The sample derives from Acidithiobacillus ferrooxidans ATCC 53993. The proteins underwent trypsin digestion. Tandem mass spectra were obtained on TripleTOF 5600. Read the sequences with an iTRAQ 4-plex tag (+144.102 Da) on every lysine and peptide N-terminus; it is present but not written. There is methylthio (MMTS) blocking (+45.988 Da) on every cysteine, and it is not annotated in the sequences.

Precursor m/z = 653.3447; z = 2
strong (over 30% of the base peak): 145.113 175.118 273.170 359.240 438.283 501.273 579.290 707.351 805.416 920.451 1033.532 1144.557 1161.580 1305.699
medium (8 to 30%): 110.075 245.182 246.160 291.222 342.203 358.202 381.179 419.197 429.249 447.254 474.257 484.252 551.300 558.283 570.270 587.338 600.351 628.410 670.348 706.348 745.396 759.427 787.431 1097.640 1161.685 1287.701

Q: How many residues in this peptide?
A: It has 10 residues.

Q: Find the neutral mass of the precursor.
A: First m/z − 1.00728, then × 2: 1304.675 Da.

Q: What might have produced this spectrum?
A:
* QIDVMTDALR - 0.99

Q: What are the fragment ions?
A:
175.118,y1+
273.170,b1+
359.240,y3+
484.252,b3-NH3+
501.273,b3+
558.283,y5-NH3+
600.351,b4+
706.348,y6+
805.416,y7+
920.451,y8+
1033.532,y9+
1305.699,parent+